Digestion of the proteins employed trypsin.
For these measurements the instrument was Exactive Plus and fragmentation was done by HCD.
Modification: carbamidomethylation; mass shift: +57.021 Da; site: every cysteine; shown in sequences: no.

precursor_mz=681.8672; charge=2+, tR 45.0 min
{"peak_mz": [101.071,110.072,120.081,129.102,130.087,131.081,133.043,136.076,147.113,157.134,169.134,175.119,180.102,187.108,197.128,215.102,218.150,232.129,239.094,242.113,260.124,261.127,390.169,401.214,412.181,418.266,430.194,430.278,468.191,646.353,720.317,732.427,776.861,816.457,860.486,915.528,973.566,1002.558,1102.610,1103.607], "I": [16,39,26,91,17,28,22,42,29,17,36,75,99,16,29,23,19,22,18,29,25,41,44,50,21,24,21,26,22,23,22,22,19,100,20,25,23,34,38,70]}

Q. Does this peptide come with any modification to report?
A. Yes, list oxidation on M2.

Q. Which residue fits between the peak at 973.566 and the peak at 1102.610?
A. For a gap of 129.044, the match is glutamate (E), with residue mass 129.043.

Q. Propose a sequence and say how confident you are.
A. LM[Oxidation]ELQNSISLAK 99%

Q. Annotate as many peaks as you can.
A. 129.10 y1-H2O; 390.17 b3; 261.13 b2; 1102.61 y10; 147.11 y1; 197.13 b2-CH4SO; 418.27 y4; 973.57 y9; 732.43 y7; 860.49 y8; 218.15 y2; 130.09 y1-NH3; 101.07 imm Q

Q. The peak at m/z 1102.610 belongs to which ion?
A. The peak at m/z 1102.610 is assigned to y10, which represents the last 10 residues (ELQNSISLAK), charge 1+.

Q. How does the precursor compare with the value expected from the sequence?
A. The mass error is -1.9 ppm, as the calculated m/z is 681.8685.

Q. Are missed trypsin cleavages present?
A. No, none.

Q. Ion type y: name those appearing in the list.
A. y1, y2, y4, y7, y8, y9 and y10.